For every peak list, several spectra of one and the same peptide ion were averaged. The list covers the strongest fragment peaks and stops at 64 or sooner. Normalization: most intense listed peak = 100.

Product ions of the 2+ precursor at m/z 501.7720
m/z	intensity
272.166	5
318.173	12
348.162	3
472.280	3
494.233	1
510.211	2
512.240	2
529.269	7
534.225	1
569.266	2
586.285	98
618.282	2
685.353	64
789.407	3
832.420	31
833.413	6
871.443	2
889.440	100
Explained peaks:
y2: 272.166
y4: 529.269
y5: 586.285
y6: 685.353
y7: 832.420
y8: 889.440
b3: 318.173
y4-NH3: 512.240
y5-NH3: 569.266
y7 isotope: 833.413
Leading candidate: IGFVGQEPR
ID confidence: 0.99
PTMs: none
Molecular formula: C45H71N13O13
Calculated monoisotopic mass: 1001.5294 Da
Share of listed intensity explained: 95%
Bonds covered: 6 of 8
Residues whose order the peaks leave open: Q6-E7, P8-R9

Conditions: Sample from Zea mays. Which fragmentation method? CID.